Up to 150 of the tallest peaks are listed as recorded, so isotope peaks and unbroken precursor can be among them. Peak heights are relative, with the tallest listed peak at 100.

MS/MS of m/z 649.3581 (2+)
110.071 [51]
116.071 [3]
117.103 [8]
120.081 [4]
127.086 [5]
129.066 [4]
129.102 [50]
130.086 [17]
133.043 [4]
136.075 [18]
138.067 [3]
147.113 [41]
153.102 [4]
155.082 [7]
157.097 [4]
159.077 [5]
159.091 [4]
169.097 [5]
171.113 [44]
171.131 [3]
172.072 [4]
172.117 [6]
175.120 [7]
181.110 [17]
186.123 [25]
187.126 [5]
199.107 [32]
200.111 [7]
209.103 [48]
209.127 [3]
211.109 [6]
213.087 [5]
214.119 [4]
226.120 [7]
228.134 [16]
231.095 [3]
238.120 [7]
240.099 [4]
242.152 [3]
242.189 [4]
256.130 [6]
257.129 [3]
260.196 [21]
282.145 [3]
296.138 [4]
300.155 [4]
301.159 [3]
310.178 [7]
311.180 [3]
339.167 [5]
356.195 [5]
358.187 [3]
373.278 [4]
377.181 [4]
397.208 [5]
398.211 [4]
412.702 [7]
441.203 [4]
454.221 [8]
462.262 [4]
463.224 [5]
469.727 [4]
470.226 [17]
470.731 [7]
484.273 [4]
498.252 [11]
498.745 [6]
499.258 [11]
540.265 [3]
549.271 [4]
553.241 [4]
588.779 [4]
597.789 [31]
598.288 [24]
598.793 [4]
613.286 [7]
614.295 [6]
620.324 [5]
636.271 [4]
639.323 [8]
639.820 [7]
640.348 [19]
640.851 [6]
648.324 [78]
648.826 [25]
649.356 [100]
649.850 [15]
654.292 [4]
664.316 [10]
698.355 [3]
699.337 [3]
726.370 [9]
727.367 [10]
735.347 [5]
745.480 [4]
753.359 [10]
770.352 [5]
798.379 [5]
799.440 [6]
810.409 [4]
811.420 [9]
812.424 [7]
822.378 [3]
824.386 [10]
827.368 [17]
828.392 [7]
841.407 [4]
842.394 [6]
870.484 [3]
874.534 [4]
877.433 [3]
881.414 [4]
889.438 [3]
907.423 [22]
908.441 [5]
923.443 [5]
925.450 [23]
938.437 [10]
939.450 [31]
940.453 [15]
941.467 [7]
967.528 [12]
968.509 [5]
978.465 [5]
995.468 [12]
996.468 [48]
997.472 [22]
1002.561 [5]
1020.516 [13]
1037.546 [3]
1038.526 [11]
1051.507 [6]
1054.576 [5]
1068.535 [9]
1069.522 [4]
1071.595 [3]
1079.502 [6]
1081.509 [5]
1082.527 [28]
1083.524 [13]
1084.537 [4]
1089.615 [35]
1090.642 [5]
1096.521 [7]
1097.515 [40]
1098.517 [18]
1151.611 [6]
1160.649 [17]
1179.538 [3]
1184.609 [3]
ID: HASQETVATILK
Chance of being right: 99%
Alternative assignments: n/a
Elemental formula: C56H96N16O19; Error: -1.6 ppm; Cleavages seen: 11 of 11; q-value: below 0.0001; Protein: InaD-like protein (Patj, Q63ZW7); Position in protein: 1625-1636; Species: Mus musculus; Residues the ladder does not order: none
Peak identities:
110.07	immonium H
129.10	y1-H2O
130.09	y1-NH3
147.11	y1
181.11	a2
209.10	b2
242.19	y2-H2O
260.20	y2
296.14	b3
373.28	y3
377.18	b7^2
412.70	b8^2
454.22	b9-H2O^2
463.22	b9^2
553.24	b5
636.27	b6-H2O
640.35	precursor-H2O^2
640.85	precursor-H2O^2+i
654.29	b6
735.35	b7-H2O
745.48	y7
753.36	b7
824.39	b8
874.53	y8
907.42	b9-H2O
925.45	b9
1020.52	b10-H2O
1038.53	b10
1071.60	y10-H2O
1089.62	y10
1151.61	b11
1160.65	y11
Apparently also in the isolation window: TPTGPDLDTSYK (2+), giving b2 199.11, b3 300.16, y2 310.18, y3 397.21, y5 613.29, y6 726.37, y9 995.47, y10 1096.52

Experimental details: Organisms in this study: Homo sapiens and Mus musculus. Sample conditions: strain: C57BL/6; material: cerebellum; genotype: Sacs knockout; extract: whole tissue lysate (8 M urea); method: Orbitrap Exploris 480. The digestion used trypsin. The fragments were produced by HCD.